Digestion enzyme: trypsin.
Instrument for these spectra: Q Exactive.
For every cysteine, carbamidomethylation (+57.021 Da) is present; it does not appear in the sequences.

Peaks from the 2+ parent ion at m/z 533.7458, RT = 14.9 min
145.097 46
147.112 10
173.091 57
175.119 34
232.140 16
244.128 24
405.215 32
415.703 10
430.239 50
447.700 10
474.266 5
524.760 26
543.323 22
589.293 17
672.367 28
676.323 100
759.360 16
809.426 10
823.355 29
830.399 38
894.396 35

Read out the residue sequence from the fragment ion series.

A neutral mass of 1065.477 Da follows from the precursor at m/z 533.7458 with charge 2+.

The y series goes from the C-terminus, and its starting value is water plus a proton (19.018):
y1 175.119: +156.101 = R
y2 232.140: +57.021 = G
y4 474.266: +242.126 = a mass that would fit E + L/I, or K + N
y5 589.293: +115.027 = D
y6 676.323: +87.030 = S
y7 823.355: +147.032 = M(+15.99)
y8 894.396: +71.041 = A
Final y -> MH+: 172.09 = a mass that would fit A + T

From the N-terminus, the b series, with one proton (1.007) as its origin:
b2 173.091: +172.084 = a mass that would fit A + T
b3 244.128: +71.037 = A

Result: [172.084 Da]AM(ox)SD[242.126 Da]GR, incomplete where a mass is shown.

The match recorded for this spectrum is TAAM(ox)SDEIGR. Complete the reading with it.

172.084 = TA (calculated 172.085)
242.126 = EI (calculated 242.127)
Whole peptide: calculated 1065.476 Da, measured 1065.477.

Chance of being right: 0.99
Assigned peaks: {"676.323": "y(6)", "173.091": "b(2)", "145.097": "a(2)", "830.399": "y(8)-64", "894.396": "y(8)", "175.119": "y(1)", "823.355": "y(7)", "244.128": "b(3)", "589.293": "y(5)", "232.140": "y(2)", "759.360": "y(7)-64", "415.703": "y(8)-64^2", "447.700": "y(8)^2", "474.266": "y(4)"}